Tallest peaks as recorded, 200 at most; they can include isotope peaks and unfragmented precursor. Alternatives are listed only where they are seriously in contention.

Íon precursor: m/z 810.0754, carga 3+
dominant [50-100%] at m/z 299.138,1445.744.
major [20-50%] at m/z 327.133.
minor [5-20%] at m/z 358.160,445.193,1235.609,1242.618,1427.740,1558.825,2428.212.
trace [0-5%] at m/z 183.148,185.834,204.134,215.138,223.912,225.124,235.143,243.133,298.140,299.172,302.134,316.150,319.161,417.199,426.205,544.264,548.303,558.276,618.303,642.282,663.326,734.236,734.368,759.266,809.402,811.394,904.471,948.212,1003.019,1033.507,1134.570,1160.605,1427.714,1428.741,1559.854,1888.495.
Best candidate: YYVSDLEIPLTTEGLADKTDGK, 0.99
PTMs: none
Monoisotopic mass: 2427.2057 Da
Matched intensity: 85%
Bonds covered: 13 of 21
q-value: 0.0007
From protein: Flagellin biosynthesis protein FlgD (BKM63_19675, A0A1J7CKK8)
Location: 128-149
Peak assignments: 1445.74 [y14], 299.14 [a2], 327.13 [b2], 445.19 [internal-SDLE], 1235.61 [y12], 1558.83 [y15], 2428.21 [precursor], 1427.74 [y14-18], 358.16 [internal-DLE], 1134.57 [y11], 904.47 [y9], 243.13 [internal-LE], 204.13 [y2], 316.15 [internal-SDL], 215.14 [internal-LT], 302.13 [y3-17], 734.37 [y7], 319.16 [y3], 426.21 [b3], 663.33 [y6], 548.30 [y5], 225.12 [internal-LE-18], 1428.74 [y14-18 13C], 1033.51 [y10], 618.30 [y12(2+)], 298.14 [internal-SDL-18]

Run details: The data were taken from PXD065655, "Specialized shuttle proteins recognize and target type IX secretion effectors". The material is from Flavobacterium johnsoniae. The sample: strain: CJ1827 (streptomycin-resistant derivative of ATCC 17061); material: cell lysate; medium: Casitone Yeast Extract (CYE); extract: anti-GFP co-immunoprecipitation after DSSO cross-linking. Digestion enzyme: trypsin. Spectrometer: Q Exactive Plus. These are deconvoluted peaks, so an ion of higher charge, the precursor included, can appear at its 1+ m/z.